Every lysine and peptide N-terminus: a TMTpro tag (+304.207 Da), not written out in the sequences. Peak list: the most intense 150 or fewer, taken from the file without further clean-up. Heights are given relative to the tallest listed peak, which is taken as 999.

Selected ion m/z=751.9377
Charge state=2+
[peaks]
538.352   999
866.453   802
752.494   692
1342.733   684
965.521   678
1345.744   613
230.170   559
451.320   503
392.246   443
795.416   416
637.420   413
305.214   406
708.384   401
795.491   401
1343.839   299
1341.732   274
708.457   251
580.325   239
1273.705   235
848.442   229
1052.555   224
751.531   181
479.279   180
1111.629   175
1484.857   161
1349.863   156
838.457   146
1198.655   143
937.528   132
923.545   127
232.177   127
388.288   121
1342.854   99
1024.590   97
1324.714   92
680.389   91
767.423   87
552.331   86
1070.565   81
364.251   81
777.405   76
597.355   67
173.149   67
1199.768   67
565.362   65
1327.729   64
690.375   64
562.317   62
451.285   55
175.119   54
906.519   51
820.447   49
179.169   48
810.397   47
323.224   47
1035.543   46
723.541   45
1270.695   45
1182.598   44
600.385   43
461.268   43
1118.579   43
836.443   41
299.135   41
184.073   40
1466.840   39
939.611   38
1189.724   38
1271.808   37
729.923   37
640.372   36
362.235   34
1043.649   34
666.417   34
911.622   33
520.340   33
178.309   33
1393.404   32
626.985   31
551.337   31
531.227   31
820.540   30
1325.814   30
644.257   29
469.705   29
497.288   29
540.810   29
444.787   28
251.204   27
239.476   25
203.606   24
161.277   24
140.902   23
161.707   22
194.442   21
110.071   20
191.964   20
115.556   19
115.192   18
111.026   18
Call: SSTQSAVSK
Match confidence: 99%
Elemental formula: C51[13C]14H113N13[15N]4O22; Theoretical neutral mass: 1501.8597 Da; Error: +0.8 ppm; Explained intensity: 55%; Backbone bonds with an ion: 8 of 8; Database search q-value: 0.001; Protein's organism: Mus musculus; Neutral mass: 1501.861 Da; Peptide ends: one end was not made by the enzyme
Assigned peaks:
305.214 → whole tag
364.251 → a1
392.246 → b1
451.285 → a2
451.320 → y1
461.268 → b2-18
479.279 → b2
520.340 → y2-18
538.352 → y2
552.331 → a3
562.317 → b3-18
580.325 → b3
637.420 → y3
680.389 → a4
690.375 → b4-18
708.384 → b4
708.457 → y4
767.423 → a5
777.405 → b5-18
795.416 → b5
795.491 → y5
838.457 → a6
848.442 → b6-18
866.453 → b6
906.519 → y6-17
923.545 → y6
937.528 → a7
965.521 → b7
1024.590 → y7
1052.555 → b8
1111.629 → y8

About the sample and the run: Sample species: Mus musculus. Recorded for this sample: strain: C57BL/6J; genotype: wild type; mixed in run: ages 6, 15, 24 and 30 months. The peptides come from proteins digested with trypsin. Mass spectrometer: Orbitrap Fusion Lumos.